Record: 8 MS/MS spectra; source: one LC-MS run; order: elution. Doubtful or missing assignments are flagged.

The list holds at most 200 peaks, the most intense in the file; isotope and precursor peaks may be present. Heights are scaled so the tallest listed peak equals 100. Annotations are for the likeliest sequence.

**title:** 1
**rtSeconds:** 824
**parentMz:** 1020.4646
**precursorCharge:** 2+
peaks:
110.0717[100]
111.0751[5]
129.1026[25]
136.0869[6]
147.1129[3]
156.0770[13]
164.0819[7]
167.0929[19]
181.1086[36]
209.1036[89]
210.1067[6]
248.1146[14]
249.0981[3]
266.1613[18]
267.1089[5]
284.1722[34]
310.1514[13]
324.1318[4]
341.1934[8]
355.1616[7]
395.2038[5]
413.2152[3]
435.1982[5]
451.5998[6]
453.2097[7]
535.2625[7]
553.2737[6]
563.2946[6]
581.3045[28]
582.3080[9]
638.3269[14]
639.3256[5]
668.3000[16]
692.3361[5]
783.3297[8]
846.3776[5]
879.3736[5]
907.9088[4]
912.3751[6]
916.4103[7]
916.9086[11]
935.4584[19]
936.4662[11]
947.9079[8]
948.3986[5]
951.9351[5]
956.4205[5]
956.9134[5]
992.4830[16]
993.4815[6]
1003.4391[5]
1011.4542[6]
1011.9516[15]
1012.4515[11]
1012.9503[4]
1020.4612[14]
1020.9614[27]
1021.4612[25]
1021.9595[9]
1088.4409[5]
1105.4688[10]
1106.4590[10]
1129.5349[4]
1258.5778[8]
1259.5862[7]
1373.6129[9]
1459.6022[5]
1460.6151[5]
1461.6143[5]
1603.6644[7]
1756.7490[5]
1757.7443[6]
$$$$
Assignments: 110.0717 [immonium H], 111.0751 [immonium H isotope], 129.1026 [y1-18], 147.1129 [y1], 181.1086 [a2], 209.1036 [b2], 210.1067 [b2 isotope], 249.0981 [internal EH-18], 266.1613 [y2-18], 267.1089 [internal EH], 284.1722 [y2], 310.1514 [b3], 324.1318 [internal EH[Carbamidomethyl]], 355.1616 [internal PQE], 395.2038 [y3-18], 413.2152 [y3], 435.1982 [internal PAEH], 535.2625 [b5-18], 553.2737 [b5], 563.2946 [y5-18], 581.3045 [y5], 582.3080 [y5 isotope], 668.3000 [b6], 692.3361 [y6-18], 907.9088 [y15-17^2], 916.4103 [y15^2], 916.9086 [y15^2 isotope], 935.4584 [y8], 936.4662 [y8 isotope], 951.9351 [y16^2], 1011.4542 [parent-18^2], 1011.9516 [parent-17^2], 1012.4515 [parent-17^2 isotope], 1012.9503 [parent-17^2 2nd isotope], 1020.4612 [parent^2], 1020.9614 [parent^2 isotope], 1021.4612 [parent^2 2nd isotope], 1021.9595 [parent^2 3rd isotope], 1088.4409 [b9-17], 1105.4688 [b9], 1129.5349 [y9], 1258.5778 [y10], 1259.5862 [y10 isotope], 1756.7490 [b15], 1757.7443 [b15 isotope]
Possible identities:
#1 HATKDDNEH[Carbamidomethyl]PQEPAEHK	0.75
#2 none of these	0.25

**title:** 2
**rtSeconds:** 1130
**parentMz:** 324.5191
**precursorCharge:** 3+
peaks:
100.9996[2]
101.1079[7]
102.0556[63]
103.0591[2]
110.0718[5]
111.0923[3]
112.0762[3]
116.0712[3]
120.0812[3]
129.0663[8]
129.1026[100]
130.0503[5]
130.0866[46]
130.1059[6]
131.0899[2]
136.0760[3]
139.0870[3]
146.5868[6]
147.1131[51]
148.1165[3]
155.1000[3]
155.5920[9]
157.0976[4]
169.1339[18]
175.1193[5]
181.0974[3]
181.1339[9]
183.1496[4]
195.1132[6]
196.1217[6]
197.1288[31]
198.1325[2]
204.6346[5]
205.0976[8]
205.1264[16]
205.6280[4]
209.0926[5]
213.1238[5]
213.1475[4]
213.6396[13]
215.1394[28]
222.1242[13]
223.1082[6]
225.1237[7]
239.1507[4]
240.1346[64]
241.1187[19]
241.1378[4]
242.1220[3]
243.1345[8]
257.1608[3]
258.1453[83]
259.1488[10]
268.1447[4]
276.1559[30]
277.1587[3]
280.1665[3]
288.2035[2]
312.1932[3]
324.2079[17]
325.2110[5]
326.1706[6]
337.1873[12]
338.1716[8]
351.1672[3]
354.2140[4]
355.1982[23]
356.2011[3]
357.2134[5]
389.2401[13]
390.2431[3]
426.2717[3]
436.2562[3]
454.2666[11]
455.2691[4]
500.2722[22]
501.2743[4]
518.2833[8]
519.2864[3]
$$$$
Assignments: 101.1079 [a1], 102.0556 [immonium E], 103.0591 [immonium E isotope], 129.1026 [y1-18], 130.0866 [y1-17], 130.1059 [y1-18 isotope], 131.0899 [y1-17 isotope], 147.1131 [y1], 148.1165 [y1 isotope], 169.1339 [internal PV-28], 197.1288 [internal PV], 198.1325 [internal PV isotope], 215.1394 [internal EI-28], 225.1237 [internal EI-18], 240.1346 [b2-18], 241.1187 [b2-17], 241.1378 [b2-18 isotope], 242.1220 [b2-17 isotope], 243.1345 [internal EI], 258.1453 [b2], 259.1488 [b2 isotope], 276.1559 [y2], 277.1587 [y2 isotope], 326.1706 [internal Q[Deamidated]PV], 337.1873 [b3-18], 338.1716 [b3-17], 355.1982 [b3], 356.2011 [b3 isotope], 389.2401 [y3], 390.2431 [y3 isotope], 426.2717 [a4], 436.2562 [b4-18], 454.2666 [b4], 455.2691 [b4 isotope], 500.2722 [y4-18], 501.2743 [y4-18 isotope], 518.2833 [y4], 519.2864 [y4 isotope]
Possible identities:
#1 KQ[Deamidated]PVEIEK	0.55
#2 none of these	0.45

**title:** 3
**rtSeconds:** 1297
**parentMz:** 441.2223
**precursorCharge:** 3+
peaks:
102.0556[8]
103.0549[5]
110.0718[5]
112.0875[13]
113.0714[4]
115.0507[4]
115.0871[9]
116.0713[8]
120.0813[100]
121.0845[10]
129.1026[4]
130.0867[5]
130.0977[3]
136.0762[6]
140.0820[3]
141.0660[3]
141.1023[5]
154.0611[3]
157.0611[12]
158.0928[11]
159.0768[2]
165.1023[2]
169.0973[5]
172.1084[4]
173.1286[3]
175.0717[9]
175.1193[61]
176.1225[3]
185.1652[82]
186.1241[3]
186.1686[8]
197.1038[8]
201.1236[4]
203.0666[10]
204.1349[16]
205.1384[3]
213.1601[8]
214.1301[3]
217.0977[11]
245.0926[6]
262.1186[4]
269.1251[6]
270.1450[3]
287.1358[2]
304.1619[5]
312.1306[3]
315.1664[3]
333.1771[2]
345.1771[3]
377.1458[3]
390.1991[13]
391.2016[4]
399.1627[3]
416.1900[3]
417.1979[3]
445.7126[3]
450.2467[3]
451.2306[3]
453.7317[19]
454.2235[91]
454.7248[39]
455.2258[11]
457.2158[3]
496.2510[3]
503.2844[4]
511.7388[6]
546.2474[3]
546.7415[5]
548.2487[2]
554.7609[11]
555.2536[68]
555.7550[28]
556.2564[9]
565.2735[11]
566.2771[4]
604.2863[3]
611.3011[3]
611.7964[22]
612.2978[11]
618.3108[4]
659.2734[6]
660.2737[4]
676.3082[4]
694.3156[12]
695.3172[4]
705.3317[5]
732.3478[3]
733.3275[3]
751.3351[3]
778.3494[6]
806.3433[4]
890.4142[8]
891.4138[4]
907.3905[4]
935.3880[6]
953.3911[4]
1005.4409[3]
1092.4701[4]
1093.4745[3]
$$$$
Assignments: 102.0556 [immonium E], 112.0875 [immonium R-17], 120.0813 [immonium F], 121.0845 [immonium F isotope], 158.0928 [y1-17], 173.1286 [internal IS-28], 175.0717 [internal SD-28], 175.1193 [y1], 176.1225 [y1 isotope], 185.1652 [a2], 186.1686 [a2 isotope], 201.1236 [internal IS], 203.0666 [internal SD], 213.1601 [b2], 214.1301 [internal GR], 262.1186 [internal NF], 287.1358 [y2-17], 304.1619 [y2], 416.1900 [internal SDGR], 445.7126 [y7-17^2], 451.2306 [y3], 454.2235 [y7^2], 454.7248 [y7^2 isotope], 455.2258 [y7^2 2nd isotope], 457.2158 [internal GREN], 511.7388 [y8^2], 546.2474 [y9-18^2], 546.7415 [y9-17^2], 548.2487 [y4-17], 555.2536 [y9^2], 555.7550 [y9^2 isotope], 556.2564 [y9^2 2nd isotope], 565.2735 [y4], 566.2771 [y4 isotope], 611.7964 [y10^2], 612.2978 [y10^2 isotope], 676.3082 [y5-18], 694.3156 [y5], 695.3172 [y5 isotope], 890.4142 [y7-17], 891.4138 [y7-17 isotope], 1005.4409 [y8-17], 1092.4701 [y9-17], 1093.4745 [y9-17 isotope]
Possible identities:
#1 VISDGRENFQ[Deamidated]R	0.99

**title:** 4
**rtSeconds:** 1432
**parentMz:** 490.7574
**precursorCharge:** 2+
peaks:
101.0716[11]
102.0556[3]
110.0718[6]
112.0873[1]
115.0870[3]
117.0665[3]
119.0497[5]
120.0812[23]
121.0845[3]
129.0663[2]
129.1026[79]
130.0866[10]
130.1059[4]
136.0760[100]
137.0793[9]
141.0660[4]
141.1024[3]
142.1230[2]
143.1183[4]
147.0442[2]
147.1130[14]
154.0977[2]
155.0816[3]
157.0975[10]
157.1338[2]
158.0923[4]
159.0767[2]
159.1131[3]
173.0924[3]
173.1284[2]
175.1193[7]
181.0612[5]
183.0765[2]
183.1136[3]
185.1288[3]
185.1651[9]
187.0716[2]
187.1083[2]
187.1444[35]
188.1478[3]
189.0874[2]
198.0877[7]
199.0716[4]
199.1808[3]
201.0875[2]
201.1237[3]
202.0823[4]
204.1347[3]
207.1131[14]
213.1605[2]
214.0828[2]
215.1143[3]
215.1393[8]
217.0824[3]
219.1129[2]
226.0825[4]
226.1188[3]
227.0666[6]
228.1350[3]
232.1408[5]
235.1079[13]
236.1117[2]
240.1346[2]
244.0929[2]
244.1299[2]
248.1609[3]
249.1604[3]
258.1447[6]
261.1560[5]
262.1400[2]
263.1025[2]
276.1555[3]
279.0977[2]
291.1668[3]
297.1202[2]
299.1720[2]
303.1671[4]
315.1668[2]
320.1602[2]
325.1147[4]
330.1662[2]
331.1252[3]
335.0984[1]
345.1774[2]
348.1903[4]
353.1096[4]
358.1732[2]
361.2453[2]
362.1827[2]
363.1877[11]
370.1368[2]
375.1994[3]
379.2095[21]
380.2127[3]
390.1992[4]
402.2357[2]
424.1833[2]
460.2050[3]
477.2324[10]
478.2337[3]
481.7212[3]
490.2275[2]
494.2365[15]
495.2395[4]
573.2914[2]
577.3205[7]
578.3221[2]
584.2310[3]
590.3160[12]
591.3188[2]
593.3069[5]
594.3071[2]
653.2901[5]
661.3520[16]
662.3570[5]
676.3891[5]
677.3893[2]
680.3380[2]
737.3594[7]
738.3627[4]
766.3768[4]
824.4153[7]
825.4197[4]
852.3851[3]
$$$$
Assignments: 102.0556 [immonium E], 129.1026 [a2], 130.0866 [y1-17], 130.1059 [a2 isotope], 136.0760 [immonium Y], 137.0793 [immonium Y isotope], 147.1130 [y1], 157.0975 [b2], 157.1338 [internal AL-28], 185.1288 [internal AL], 189.0874 [internal SE-28], 199.0716 [internal SE-18], 202.0823 [internal NS], 207.1131 [internal YA-28], 217.0824 [internal SE], 228.1350 [internal LN], 235.1079 [internal YA], 236.1117 [internal YA isotope], 258.1447 [y2-18], 276.1555 [y2], 299.1720 [internal ALN], 315.1668 [internal LNS], 320.1602 [b3], 331.1252 [internal NSE], 345.1774 [y3-18], 348.1903 [internal YAL], 363.1877 [y3], 460.2050 [y4-17], 477.2324 [y4], 478.2337 [y4 isotope], 573.2914 [y5-17], 590.3160 [y5], 591.3188 [y5 isotope], 661.3520 [y6], 662.3570 [y6 isotope], 824.4153 [y7], 825.4197 [y7 isotope]
Possible identities:
#1 GVYALNSEK	0.99

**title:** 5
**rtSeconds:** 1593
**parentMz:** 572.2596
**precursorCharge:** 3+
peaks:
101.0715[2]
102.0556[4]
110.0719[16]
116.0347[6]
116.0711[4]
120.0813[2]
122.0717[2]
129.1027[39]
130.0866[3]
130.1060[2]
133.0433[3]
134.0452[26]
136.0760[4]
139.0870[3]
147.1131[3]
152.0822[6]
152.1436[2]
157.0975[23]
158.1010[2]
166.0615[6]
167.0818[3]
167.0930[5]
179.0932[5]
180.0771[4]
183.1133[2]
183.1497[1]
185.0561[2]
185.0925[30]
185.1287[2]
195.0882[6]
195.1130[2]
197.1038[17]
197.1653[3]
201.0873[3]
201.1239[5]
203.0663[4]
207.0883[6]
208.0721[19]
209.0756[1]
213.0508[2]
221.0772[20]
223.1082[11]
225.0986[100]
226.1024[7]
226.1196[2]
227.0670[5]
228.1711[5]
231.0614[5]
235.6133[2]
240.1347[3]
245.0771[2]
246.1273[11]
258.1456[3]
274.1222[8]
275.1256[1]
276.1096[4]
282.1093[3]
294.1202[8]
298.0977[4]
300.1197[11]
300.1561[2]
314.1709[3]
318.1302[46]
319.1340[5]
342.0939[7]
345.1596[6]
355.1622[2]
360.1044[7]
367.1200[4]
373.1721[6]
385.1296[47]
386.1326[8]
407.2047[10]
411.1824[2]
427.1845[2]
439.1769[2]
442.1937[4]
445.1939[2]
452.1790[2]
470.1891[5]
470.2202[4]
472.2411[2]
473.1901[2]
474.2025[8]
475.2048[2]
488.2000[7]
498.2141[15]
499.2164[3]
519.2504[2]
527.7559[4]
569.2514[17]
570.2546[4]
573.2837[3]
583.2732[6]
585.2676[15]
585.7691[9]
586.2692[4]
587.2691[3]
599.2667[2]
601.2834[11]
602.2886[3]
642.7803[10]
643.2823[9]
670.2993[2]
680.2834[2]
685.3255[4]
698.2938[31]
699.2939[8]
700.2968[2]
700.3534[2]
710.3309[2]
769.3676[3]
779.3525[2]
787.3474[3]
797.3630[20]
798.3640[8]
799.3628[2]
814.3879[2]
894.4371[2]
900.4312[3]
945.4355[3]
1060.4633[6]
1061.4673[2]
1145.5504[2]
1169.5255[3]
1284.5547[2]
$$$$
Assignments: 102.0556 [immonium E], 110.0719 [immonium H], 116.0347 [y1-18], 133.0433 [immonium C(cam)], 134.0452 [y1], 157.0975 [internal PS-28], 158.1010 [internal PS-28 isotope], 167.0818 [internal PS-18], 185.0925 [internal PS], 185.1287 [internal IA], 197.1038 [a2], 201.0873 [internal AE], 203.0663 [y2-18], 207.0883 [b2-18], 221.0772 [y2], 225.0986 [b2], 226.1024 [b2 isotope], 227.0670 [internal ED-18], 228.1711 [internal VK], 231.0614 [internal DD], 240.1347 [internal KE-18], 245.0771 [internal ED], 246.1273 [internal C[Carbamidomethyl]I-28], 258.1456 [internal KE], 274.1222 [internal C[Carbamidomethyl]I], 275.1256 [internal C[Carbamidomethyl]I isotope], 298.0977 [internal HC[Carbamidomethyl]], 300.1197 [y3-18], 300.1561 [internal AEV], 314.1709 [internal IAE], 318.1302 [y3], 319.1340 [y3 isotope], 342.0939 [internal EDD-18], 345.1596 [internal C[Carbamidomethyl]IA], 355.1622 [internal KED-18], 360.1044 [internal EDD], 367.1200 [b3-18], 373.1721 [internal KED], 385.1296 [b3], 386.1326 [b3 isotope], 411.1824 [internal HC[Carbamidomethyl]I], 470.2202 [a4], 472.2411 [internal VKED], 473.1901 [internal EDDL], 474.2025 [internal C[Carbamidomethyl]IAE], 475.2048 [internal C[Carbamidomethyl]IAE isotope], 488.2000 [internal KEDD], 498.2141 [b4], 499.2164 [b4 isotope], 527.7559 [b9^2], 569.2514 [b5], 570.2546 [b5 isotope], 585.2676 [b10^2], 585.7691 [b10^2 isotope], 586.2692 [b10^2 2nd isotope], 642.7803 [b11^2], 643.2823 [b11^2 isotope], 670.2993 [a6], 680.2834 [b6-18], 698.2938 [b6], 699.2939 [b6 isotope], 700.2968 [b6 2nd isotope], 769.3676 [a7], 779.3525 [b7-18], 797.3630 [b7], 798.3640 [b7 isotope], 799.3628 [b7 2nd isotope], 1169.5255 [b10], 1284.5547 [b11]
Possible identities:
#1 SHC[Carbamidomethyl]IAEVKEDDLPSD	0.99

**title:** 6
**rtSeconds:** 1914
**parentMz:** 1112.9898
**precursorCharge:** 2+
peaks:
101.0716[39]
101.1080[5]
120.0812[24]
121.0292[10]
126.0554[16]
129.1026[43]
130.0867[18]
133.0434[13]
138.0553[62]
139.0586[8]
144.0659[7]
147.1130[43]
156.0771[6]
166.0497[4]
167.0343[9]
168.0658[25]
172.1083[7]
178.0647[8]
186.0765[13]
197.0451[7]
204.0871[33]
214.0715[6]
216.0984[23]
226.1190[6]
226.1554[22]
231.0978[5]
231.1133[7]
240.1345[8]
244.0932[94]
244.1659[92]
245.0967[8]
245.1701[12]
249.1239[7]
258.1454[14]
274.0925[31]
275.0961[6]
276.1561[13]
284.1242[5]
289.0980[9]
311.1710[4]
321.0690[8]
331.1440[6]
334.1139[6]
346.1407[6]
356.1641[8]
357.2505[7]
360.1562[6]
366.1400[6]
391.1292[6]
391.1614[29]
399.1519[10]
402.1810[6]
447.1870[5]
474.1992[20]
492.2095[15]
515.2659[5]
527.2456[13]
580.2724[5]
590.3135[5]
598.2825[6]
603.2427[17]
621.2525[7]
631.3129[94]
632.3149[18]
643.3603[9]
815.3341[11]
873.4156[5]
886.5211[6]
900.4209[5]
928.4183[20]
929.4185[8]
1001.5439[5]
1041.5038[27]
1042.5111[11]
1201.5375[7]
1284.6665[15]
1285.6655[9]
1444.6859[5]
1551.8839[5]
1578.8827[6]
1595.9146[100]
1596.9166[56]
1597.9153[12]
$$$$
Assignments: 101.0716 [a1], 101.1080 [immonium K], 120.0812 [immonium F], 129.1026 [y1-18], 130.0867 [y1-17], 133.0434 [immonium C(cam)], 147.1130 [y1], 216.0984 [a2], 226.1554 [y2-18], 244.0932 [b2], 244.1659 [y2], 245.0967 [b2 isotope], 245.1701 [y2 isotope], 284.1242 [internal PAD], 289.0980 [internal AGC[Carbamidomethyl]], 331.1440 [internal GC[Carbamidomethyl]L], 357.2505 [y3], 391.1292 [internal TEC[Carbamidomethyl]], 391.1614 [b3], 399.1519 [internal PADD], 402.1810 [internal AGC[Carbamidomethyl]L], 474.1992 [b4-18], 492.2095 [b4], 527.2456 [internal PADDK], 598.2825 [internal PADDKA], 603.2427 [b5-18], 621.2525 [b5], 886.5211 [y8], 1001.5439 [y9], 1284.6665 [y12], 1285.6655 [y12 isotope], 1444.6859 [y13]
Possible identities:
#1 [Carbamidomethyl]-ADFTEC[Carbamidomethyl]C[Carbamidomethyl]PADDKAGC[Carbamidomethyl]LIPK	0.75
#2 none of these	0.25

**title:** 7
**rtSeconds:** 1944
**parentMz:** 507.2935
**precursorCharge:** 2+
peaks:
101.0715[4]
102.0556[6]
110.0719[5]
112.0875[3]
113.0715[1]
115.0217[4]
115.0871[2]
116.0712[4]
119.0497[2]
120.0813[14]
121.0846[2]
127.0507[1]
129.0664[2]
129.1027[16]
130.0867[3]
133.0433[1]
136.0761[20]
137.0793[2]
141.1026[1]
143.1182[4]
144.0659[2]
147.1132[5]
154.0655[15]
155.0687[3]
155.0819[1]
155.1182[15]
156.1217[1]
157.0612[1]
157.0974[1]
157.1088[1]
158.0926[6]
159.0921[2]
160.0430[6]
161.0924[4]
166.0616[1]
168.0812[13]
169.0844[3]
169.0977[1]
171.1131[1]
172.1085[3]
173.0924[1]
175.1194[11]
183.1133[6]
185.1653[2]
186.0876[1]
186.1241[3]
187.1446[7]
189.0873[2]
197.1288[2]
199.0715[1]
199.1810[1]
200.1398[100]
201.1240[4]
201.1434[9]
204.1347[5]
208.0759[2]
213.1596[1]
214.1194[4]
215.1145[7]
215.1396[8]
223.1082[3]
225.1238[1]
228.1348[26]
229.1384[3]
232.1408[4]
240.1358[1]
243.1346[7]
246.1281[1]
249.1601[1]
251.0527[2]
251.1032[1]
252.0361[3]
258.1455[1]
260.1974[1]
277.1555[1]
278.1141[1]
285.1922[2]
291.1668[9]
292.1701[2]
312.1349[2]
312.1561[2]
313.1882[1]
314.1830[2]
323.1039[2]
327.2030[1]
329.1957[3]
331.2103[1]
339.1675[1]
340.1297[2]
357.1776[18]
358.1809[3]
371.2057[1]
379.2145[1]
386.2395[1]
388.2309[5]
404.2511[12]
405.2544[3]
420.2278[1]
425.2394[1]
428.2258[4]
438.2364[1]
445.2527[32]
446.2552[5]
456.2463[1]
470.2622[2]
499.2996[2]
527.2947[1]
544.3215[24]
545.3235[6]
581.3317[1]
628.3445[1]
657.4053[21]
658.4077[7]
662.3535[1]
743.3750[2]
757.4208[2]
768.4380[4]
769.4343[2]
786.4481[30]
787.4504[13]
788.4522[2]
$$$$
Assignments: 101.0715 [immonium Q], 102.0556 [immonium E], 112.0875 [immonium R-17], 129.1027 [a1], 157.0974 [b1], 157.1088 [y1-18], 158.0926 [y1-17], 175.1194 [y1], 186.0876 [internal QG], 200.1398 [a2], 201.1434 [a2 isotope], 215.1145 [y2-17], 215.1396 [internal EL-28], 225.1238 [internal EL-18], 228.1348 [b2], 229.1384 [b2 isotope], 232.1408 [y2], 243.1346 [internal EL], 313.1882 [internal LAQ], 339.1675 [b3-18], 357.1776 [b3], 358.1809 [b3 isotope], 470.2622 [b4], 527.2947 [y5-17], 544.3215 [y5], 545.3235 [y5 isotope], 657.4053 [y6], 658.4077 [y6 isotope], 768.4380 [y7-18], 769.4343 [y7-18 isotope], 786.4481 [y7], 787.4504 [y7 isotope], 788.4522 [y7 2nd isotope]
Possible identities:
#1 [Carbamidomethyl]-VAELLAQGR	0.85
#2 none of these	0.15

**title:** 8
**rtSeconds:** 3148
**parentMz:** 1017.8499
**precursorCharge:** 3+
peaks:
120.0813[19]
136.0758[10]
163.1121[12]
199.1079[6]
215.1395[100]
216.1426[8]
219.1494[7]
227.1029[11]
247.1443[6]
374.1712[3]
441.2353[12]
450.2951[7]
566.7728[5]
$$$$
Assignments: no ion series assigned
Possible identities: no reliable match

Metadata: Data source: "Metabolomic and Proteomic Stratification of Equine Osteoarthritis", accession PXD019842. Organism of origin: Equus caballus. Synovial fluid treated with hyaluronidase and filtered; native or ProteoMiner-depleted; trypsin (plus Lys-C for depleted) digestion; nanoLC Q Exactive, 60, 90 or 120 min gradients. Sample details: material: synovial fluid; extract: native (no depletion). Digestion enzyme: trypsin. The experiment used Q Exactive as its mass spectrometer.